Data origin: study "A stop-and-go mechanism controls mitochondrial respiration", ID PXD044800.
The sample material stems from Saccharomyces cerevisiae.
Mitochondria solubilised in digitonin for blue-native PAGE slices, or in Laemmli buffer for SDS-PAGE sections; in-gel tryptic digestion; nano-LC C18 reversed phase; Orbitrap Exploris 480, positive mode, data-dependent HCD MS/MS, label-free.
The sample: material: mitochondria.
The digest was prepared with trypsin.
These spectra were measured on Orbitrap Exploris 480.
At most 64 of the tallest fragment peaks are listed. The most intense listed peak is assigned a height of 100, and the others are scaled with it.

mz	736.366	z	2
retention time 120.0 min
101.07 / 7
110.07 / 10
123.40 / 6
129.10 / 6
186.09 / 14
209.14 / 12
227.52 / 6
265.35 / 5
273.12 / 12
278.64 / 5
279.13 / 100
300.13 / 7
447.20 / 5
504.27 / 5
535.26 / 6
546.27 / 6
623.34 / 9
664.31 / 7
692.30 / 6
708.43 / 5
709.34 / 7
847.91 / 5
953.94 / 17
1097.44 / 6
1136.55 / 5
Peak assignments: 101.07 [immonium Q] | 186.09 [b2] | 273.12 [int. SGQ] | 279.13 [y2] | 300.13 [b3] | 447.20 [b4] | 546.27 [b5] | 692.30 [b6-NH3] | 709.34 [b6]
Best candidate: ANNFVYVSGQIPY
Confidence: 0.99
Close rivals: none in contention
Formula: C69H98N16O20 | Calculated mass: 1470.7143 Da | Bond coverage: 6 of 12 | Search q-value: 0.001 | Observed mass: 1470.717 Da | Termini: one end was not made by the enzyme